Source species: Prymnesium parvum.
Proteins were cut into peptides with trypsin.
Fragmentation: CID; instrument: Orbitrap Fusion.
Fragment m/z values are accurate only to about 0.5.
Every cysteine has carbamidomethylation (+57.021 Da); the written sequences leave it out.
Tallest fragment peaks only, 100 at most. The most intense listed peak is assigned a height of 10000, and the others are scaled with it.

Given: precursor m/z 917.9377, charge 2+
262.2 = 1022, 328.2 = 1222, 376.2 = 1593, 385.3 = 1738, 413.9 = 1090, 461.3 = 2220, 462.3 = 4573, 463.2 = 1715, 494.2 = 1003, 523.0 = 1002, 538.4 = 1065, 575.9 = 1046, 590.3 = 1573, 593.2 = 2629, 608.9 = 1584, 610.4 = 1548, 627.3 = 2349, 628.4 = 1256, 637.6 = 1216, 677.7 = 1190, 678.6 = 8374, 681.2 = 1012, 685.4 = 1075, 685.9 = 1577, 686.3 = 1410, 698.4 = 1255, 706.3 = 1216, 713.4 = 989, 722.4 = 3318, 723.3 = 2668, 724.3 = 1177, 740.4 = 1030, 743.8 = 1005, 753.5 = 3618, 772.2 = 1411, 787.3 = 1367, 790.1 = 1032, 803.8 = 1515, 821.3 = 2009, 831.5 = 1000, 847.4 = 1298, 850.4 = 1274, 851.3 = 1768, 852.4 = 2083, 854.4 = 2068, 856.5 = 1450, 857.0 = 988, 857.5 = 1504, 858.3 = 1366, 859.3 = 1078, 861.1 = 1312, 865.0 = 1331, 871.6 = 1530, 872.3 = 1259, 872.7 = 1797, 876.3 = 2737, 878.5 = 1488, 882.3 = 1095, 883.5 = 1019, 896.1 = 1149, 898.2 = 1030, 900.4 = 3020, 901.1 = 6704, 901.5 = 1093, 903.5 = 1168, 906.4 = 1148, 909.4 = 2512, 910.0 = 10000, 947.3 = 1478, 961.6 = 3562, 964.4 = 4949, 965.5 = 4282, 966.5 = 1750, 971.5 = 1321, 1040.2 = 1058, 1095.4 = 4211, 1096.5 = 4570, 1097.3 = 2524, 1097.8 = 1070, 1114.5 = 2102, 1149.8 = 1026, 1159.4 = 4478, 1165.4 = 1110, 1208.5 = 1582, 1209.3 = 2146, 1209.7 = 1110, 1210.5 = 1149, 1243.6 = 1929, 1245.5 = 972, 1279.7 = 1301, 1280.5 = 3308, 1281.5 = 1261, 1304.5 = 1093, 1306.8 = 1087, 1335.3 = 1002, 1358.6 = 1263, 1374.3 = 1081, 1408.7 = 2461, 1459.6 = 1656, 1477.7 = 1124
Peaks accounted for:
y2	262.2
y4	462.3
y5	593.2
y7	850.4
y8	964.4
y9	1095.4
y10	1208.5
y11	1279.7
b6	627.3
b7	740.4
b8-17	854.4
b10-17	1096.5
y6 or b7-18	722.4
y4 M+1	463.2
b6 M+1	628.4
b10-17 M+1	1097.3
Interpretation: EVAQQALMNQEMSISR 99%
Modified residues: none; Molecular formula: C74H127N23O27S2; Calculated mass: 1833.8713 Da; Precursor mass error: -5.7 ppm; Share of listed intensity explained: 21%; Bond coverage: 8 of 15; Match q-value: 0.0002; Protein match: Cilia- and flagella-associated protein 36 (AB1Y20_014720, A0AB34IDY0); Taxon: Prymnesium parvum; Residues the ladder does not order: E1-Q5, Q10-E11, S13-I14, S15-R16